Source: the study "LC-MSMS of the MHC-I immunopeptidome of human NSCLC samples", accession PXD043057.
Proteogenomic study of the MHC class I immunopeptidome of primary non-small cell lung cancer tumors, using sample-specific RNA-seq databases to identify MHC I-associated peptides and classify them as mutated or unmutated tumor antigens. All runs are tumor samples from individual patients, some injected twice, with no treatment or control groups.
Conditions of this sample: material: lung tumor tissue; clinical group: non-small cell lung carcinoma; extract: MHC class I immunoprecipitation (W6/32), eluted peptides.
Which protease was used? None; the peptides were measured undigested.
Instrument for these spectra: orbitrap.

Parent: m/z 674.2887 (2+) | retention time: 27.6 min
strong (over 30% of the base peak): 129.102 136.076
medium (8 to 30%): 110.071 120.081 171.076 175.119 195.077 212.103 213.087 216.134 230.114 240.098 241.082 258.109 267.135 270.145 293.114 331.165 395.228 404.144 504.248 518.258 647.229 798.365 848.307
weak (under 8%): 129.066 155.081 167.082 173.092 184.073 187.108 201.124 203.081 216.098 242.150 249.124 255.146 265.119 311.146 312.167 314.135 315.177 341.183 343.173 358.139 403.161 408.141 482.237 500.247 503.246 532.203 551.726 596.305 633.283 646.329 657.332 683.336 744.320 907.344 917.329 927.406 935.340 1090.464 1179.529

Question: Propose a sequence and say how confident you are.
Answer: QEYEDSGGSKTF
Match probability: 99%

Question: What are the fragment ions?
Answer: 120.081 -> F immonium; 136.076 -> Y immonium; 216.134 -> int SK; 230.114 -> a2+; 240.098 -> b2-H2O+; 241.082 -> b2-NH3+; 249.124 -> y2-H2O+; 258.109 -> b2+; 265.119 -> int EY-CO; 267.135 -> y2+; 293.114 -> int EY; 395.228 -> y3+; 403.161 -> b3-H2O+; 404.144 -> b3-NH3+; 408.141 -> int YED; 532.203 -> b4-H2O+; 596.305 -> y6+; 647.229 -> b5-H2O+; 683.336 -> y7+; 798.365 -> y8+; 848.307 -> b8-H2O+; 927.406 -> y9+; 935.340 -> b9-H2O+; 1090.464 -> y10+

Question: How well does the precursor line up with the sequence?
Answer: That is an error of +0.2 ppm, since the calculated m/z is 674.2886.

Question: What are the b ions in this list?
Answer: b2.